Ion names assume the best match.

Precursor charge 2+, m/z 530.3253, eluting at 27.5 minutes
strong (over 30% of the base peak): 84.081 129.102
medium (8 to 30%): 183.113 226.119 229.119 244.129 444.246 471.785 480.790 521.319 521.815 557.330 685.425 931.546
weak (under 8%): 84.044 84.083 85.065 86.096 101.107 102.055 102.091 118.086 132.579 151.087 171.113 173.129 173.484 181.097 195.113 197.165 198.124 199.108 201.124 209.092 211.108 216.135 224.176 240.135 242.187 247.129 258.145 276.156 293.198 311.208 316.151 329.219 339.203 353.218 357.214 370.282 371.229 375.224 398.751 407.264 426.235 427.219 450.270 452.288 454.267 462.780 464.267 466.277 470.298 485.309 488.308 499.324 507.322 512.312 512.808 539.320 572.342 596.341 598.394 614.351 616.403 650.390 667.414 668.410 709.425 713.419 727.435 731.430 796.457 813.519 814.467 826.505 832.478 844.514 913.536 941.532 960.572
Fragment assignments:
y(1)+ 118.086
y(2)+ 247.129
y(3)+ 375.224
y(4)+ 488.308
y(5)+ 616.403
y(6)+ 731.430
y(7)+ 844.514
y(8)+ 931.546
y(8)++ 466.277
b(2)+ 216.135
b(3)+ 329.219
b(4)+ 444.246
b(5)+ 572.342
b(6)+ 685.425
b(7)+ 813.519
b(7)++ 407.264
b(8)++ 471.785
y(2)-H2O+ 229.119
y(3)-H2O+ 357.214
y(4)-H2O+ 470.298
y(5)-H2O+ 598.394
y(6)-H2O+ 713.419
y(7)-H2O+ 826.505
y(8)-H2O+ 913.536
b(2)-H2O+ 198.124
b(2)-NH3+ 199.108
b(3)-H2O+ 311.208
b(4)-H2O+ 426.235
b(4)-NH3+ 427.219
b(6)-H2O+ 667.414
b(7)-NH3++ 398.751
b(8)-H2O++ 462.780
a(1)+ 101.107
p-H2O++ 521.319
p-NH3++ 521.815
int. SLD 316.151
int. LKE-H2O 353.218
int. KLK 370.282
int. LKE 371.229
int. DKLK 485.309
int. KLKE 499.324
imm E-H2O 84.044
imm K-NH3 84.081
imm L/I 86.096
imm E 102.055
Plausible peptides:
1) KSLDKLKEV - 0.99
Modifications: none | Chemical formula: C47H86N12O15 | Theoretical neutral mass: 1058.6336 Da | Error: +2.3 ppm | Matched intensity: 59% | Bond coverage: 8 of 8 | Protein match: Apolipoprotein L1 (APOL1, O14791) | Residues: 246-254 | Organism: Homo sapiens | Order taken from the database: none

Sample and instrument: The biological material was derived from Homo sapiens. Experimental condition: run type: fraction series; strain: SK-N-MC expressing HLA-A*02:01; material: cells; health: Ewing sarcoma; treatment: interferon gamma; dose: 100 IU/mL; time: 24 h; extract: HLA class I peptides (bb7.2 immunoprecipitation); fraction: 3. Proteolytic digestion was not part of the sample preparation. These are HCD spectra acquired on Orbitrap Fusion.